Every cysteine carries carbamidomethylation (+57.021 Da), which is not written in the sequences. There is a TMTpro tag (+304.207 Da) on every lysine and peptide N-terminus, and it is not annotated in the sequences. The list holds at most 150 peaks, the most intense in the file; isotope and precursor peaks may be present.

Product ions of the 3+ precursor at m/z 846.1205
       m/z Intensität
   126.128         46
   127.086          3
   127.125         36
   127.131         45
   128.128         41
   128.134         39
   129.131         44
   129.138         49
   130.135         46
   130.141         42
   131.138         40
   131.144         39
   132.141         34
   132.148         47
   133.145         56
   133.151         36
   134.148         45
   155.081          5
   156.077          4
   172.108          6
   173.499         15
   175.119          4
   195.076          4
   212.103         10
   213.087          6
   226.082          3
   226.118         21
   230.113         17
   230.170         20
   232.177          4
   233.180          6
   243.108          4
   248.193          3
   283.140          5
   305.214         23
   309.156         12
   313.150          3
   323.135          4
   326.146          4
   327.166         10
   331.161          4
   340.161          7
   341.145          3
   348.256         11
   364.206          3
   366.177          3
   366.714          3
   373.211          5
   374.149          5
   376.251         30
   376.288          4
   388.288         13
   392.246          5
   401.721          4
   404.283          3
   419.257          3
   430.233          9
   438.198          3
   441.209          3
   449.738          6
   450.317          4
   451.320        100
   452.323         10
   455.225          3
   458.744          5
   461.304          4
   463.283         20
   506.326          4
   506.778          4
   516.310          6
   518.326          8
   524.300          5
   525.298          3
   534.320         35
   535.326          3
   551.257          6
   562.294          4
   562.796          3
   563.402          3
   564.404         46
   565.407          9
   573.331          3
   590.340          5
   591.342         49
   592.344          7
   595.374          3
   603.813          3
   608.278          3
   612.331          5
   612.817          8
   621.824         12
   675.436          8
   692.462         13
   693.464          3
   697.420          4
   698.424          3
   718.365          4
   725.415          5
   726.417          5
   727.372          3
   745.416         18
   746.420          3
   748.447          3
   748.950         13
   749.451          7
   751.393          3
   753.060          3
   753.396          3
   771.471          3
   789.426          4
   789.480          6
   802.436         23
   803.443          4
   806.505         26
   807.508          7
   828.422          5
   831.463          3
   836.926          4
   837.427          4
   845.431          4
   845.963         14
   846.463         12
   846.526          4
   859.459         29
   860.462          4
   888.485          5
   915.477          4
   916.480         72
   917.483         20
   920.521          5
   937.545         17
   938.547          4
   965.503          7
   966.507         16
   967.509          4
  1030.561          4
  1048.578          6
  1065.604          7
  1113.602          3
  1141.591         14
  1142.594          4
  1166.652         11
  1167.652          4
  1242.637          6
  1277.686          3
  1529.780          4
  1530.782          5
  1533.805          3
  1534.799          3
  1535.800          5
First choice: ASAGPGGGGPQTQTQMNQLK 99%
Modifications: only the fixed ones | Elemental formula: C94[13C]14H180N28[15N]4O35S | Precursor mass error: +1.4 ppm | Intensity explained: 79% | Backbone bonds with an ion: 17 of 19 | Protein: Probable ATP-dependent RNA helicase DDX6 (Ddx6, D3ZD73) | Protein's organism: Rattus norvegicus | Order taken from the database: P5-G6, P10-Q11
Peaks accounted for:
ion	m/z
y1 +K	451.320
y2 +L	564.404
y3 +Q	692.462
y4 +N	806.505
y5 +M	937.545
y6 +Q	1065.604
y7 +T	1166.652
b1 +A	376.251
b2 +S	463.283
b3 +A	534.320
b4 +G	591.342
b6 +PG	745.416
b7 +G	802.436
b8 +G	859.459
b9 +G	916.480
b11 +PQ	1141.591
b12 +T	1242.637
y3-NH3	675.436
y4-NH3	789.480
y5-NH3	920.521
y6-NH3	1048.578
y8-NH3	1277.686
b3-H2O	516.310
b4-H2O	573.331
a1	348.256
a3	506.326
a8	831.463
a9	888.485
a11	1113.602
int GP-CO	127.086
int GP	155.081
int GPG	212.103
int PQ	226.118
int QT	230.113
int NQ	243.108
int GPQ	283.140
int PQT-H2O	309.156
int SAGP	313.150
int PGGGG	326.146
int PQT	327.166
int TQT	331.161
int GGPQ	340.161
int QMN	374.149
int PQTQ	455.225
tag ion	305.214
tag reporter	126.128
tag reporter	127.125
tag reporter	127.131
tag reporter	128.128
tag reporter	128.134
tag reporter	129.131
tag reporter	129.138
tag reporter	130.135
tag reporter	130.141
tag reporter	131.138
tag reporter	131.144
tag reporter	132.141
tag reporter	132.148
tag reporter	133.145
tag reporter	133.151
tag reporter	134.148
y1 isotope	452.323
b3 isotope	535.326
y2 isotope	565.407
b4 isotope	592.344
y3 isotope	693.464
b6 isotope	746.420
b7 isotope	803.443
y4 isotope	807.508
b8 isotope	860.462
b9 isotope	917.483
y5 isotope	938.547
b11 isotope	1142.594
y7 isotope	1167.652

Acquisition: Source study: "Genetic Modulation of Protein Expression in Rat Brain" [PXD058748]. Sample origin: Rattus norvegicus. Recorded for this sample: material: whole brain. Protease used: trypsin. Spectra were acquired by HCD fragmentation; the instrument was Orbitrap Fusion.